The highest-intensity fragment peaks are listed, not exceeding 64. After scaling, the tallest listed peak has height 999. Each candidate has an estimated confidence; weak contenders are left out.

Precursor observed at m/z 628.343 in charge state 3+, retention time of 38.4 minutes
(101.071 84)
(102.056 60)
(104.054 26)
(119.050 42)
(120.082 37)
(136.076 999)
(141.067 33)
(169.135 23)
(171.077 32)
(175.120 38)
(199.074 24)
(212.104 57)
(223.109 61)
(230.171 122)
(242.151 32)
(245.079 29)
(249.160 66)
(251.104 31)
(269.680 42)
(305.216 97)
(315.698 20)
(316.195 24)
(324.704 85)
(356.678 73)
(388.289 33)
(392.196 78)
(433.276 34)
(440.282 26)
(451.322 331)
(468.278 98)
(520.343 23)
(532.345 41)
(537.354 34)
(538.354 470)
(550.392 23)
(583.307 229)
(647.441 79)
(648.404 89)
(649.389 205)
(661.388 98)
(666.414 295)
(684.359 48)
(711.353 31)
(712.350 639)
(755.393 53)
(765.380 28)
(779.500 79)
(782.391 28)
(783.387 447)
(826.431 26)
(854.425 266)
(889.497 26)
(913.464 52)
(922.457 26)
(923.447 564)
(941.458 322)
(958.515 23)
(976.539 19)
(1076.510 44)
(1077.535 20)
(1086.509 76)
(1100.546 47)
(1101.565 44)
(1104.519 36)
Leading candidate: (tmtpro)-YDEAASYIQSK(tmtpro)
Certainty: 0.99
Competing matches: -
Monoisotopic mass: 1881.9969 Da | Share of listed intensity explained: 81% | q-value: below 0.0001 | Protein match: Guanine nucleotide-binding protein G(i) subunit alpha-2 (Gnai2, P08752) | Location: 297-307 | Protein's organism: Mus musculus
Fragment annotation: y_1 451.322; y_2 538.354; y_2^2+ 269.680; y_3 666.414; y_4 779.500; b_1 468.278; b_2 583.307; b_3 712.350; b_4 783.387; b_5 854.425; b_6 941.458; b_7 1104.519; y_2-H2O 520.343; y_3-H2O 648.404; y_3-NH3 649.389; y_3-H2O^2+ 324.704; b_4-H2O 765.380; b_6-H2O 923.447; b_7-H2O 1086.509; a_1 440.282; a_3 684.359; a_4 755.393; a_5 826.431; a_6 913.464; internal-SY-CO 223.109; internal-IQ 242.151; internal-DE 245.079; internal-SY 251.104; immonium Q 101.071; immonium E 102.056; immonium Y 136.076; intact tag 305.216

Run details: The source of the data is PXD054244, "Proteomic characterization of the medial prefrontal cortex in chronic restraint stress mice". The sample was taken from Mus musculus. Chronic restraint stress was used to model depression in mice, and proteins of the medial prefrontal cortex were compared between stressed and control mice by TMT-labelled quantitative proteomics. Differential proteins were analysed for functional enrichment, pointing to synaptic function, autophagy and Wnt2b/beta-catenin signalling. The sample: material: medial prefrontal cortex. Proteins were subjected to digestion with trypsin. Instrument = Orbitrap Fusion Lumos.